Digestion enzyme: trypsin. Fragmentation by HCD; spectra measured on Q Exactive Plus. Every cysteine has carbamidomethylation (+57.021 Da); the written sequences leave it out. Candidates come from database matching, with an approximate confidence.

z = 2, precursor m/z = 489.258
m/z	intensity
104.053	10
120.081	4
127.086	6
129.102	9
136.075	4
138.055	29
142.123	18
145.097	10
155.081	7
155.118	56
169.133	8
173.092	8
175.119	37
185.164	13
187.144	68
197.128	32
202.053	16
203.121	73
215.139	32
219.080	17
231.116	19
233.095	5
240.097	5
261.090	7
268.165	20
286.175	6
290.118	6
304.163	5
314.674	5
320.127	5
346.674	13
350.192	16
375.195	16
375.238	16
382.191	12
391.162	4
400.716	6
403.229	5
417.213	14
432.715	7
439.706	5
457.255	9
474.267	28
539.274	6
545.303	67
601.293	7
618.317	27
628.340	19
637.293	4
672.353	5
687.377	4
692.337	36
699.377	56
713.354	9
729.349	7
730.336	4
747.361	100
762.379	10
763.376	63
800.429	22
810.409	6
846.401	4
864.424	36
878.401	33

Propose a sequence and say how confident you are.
{"ITAM(+15.99)AVAER": "99%"}

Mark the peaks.
imm. M (104.053) | int TA-CO (145.097) | int TA-H2O (155.081) | int TA (173.092) | y1 (175.119) | a2 (187.144) | b2-H2O (197.128) | b2 (215.139) | int AM(+15.99) (219.080) | b3-H2O (268.165) | b3 (286.175) | int AM(+15.99)A (290.118) | y2 (304.163) | y6-CH4SO++ (314.674) | int TAM(+15.99) (320.127) | y6++ (346.674) | y7-CH4SO++ (350.192) | y3 (375.195) | y7++ (382.191) | int TAM(+15.99)A (391.162) | y8-CH4SO++ (400.716) | y8++ (432.715) | precursor-CH4SO++ (457.255) | y4 (474.267) | y5 (545.303) | y6-CH4SO (628.340) | y6 (692.337) | y7-CH4SO (699.377) | y7 (763.376) | y8-CH4SO (800.429) | y8 (864.424)

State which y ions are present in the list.
y1, y2, y3, y4, y5, y6, y7 and y8.

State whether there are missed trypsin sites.
No, none.